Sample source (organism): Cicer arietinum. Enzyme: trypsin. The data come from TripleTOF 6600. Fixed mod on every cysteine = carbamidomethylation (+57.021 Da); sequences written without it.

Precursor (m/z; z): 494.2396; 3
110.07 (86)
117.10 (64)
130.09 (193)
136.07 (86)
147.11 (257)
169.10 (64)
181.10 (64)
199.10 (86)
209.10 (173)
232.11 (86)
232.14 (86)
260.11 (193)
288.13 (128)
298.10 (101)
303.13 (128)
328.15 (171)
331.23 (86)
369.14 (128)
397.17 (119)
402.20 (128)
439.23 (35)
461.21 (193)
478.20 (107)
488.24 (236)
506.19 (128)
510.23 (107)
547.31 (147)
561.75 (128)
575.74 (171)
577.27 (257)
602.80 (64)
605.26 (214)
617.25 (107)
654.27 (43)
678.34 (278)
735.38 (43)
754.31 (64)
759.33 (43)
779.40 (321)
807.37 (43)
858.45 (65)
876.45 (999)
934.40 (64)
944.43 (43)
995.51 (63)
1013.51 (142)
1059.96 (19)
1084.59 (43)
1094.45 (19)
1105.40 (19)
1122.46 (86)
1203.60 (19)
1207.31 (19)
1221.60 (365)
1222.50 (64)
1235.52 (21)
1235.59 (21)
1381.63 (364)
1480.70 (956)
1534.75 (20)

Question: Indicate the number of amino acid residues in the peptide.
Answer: Residue count: 13.

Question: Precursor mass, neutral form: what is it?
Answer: The expression (m/z − 1.00728) × 3 evaluates to 1479.697 Da.

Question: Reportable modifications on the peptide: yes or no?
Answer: The answer is no.

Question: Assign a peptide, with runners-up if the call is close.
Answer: {"VCHAHPTMSEAIK": "near certain, 99%"}

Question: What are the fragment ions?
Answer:
| m/z | ion |
|---|---|
| 110.07 | immonium H |
| 130.09 | y1-NH3 |
| 147.11 | y1 |
| 209.10 | int HA |
| 232.11 | a2 |
| 260.11 | b2 |
| 303.13 | b5++ |
| 397.17 | b3 |
| 488.24 | p-H2O+++ |
| 506.19 | int CHAH |
| 547.31 | y5 |
| 575.74 | b10++ |
| 577.27 | a5 |
| 602.80 | y11-NH3++ |
| 605.26 | b5 |
| 678.34 | y6 |
| 779.40 | y7 |
| 858.45 | y8-H2O |
| 876.45 | y8 |
| 934.40 | b8 |
| 995.51 | y9-H2O |
| 1013.51 | y9 |
| 1203.60 | y11-H2O |
| 1221.60 | y11 |
| 1381.63 | y12 |
| 1480.70 | p |

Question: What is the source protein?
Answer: Dihydrolipoyl dehydrogenase, mitochondrial (LOC101489871, A0A1S2YPZ7), residues 478 to 490.

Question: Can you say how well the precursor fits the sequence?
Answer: Expected m/z 494.2394; deviation +0.5 ppm.

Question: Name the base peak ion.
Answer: That peak, m/z 876.45, is y8: the last 8 residues (PTMSEAIK), charge 1+.